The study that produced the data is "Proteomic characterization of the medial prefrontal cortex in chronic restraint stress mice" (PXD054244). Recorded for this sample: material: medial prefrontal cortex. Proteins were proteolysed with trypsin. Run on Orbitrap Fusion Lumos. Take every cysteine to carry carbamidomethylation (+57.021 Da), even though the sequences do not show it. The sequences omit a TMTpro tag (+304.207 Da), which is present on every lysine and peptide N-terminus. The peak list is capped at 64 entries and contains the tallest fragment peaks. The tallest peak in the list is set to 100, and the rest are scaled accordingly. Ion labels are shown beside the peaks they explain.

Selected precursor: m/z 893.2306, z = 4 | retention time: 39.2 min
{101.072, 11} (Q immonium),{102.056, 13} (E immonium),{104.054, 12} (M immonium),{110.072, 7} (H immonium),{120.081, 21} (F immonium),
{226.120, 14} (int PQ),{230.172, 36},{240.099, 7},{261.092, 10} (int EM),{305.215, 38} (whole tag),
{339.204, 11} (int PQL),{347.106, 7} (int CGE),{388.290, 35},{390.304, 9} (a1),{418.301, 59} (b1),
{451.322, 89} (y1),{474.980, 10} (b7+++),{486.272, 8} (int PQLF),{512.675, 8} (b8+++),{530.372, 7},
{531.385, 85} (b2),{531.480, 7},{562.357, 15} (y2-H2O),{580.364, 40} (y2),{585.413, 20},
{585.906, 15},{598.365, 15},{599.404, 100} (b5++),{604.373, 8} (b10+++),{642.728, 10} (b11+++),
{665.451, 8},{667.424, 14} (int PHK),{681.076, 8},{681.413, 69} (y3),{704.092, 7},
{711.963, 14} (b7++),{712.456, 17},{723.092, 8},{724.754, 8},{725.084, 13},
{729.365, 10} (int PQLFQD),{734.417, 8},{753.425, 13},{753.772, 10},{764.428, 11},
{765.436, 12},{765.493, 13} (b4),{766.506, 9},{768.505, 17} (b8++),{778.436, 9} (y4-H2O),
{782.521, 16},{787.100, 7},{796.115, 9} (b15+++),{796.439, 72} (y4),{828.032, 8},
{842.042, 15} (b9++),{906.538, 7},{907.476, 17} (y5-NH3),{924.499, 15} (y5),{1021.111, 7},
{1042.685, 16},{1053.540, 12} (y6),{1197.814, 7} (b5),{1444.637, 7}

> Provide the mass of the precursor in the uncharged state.
3568.893 Da, i.e. (m/z − 1.00728) × 4.

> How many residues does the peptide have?
The peptide is 22 residues long.

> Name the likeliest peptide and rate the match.
LLPHKPQLFQDNCGEMEQDTEK
Confidence: 90%
Alternatives: none found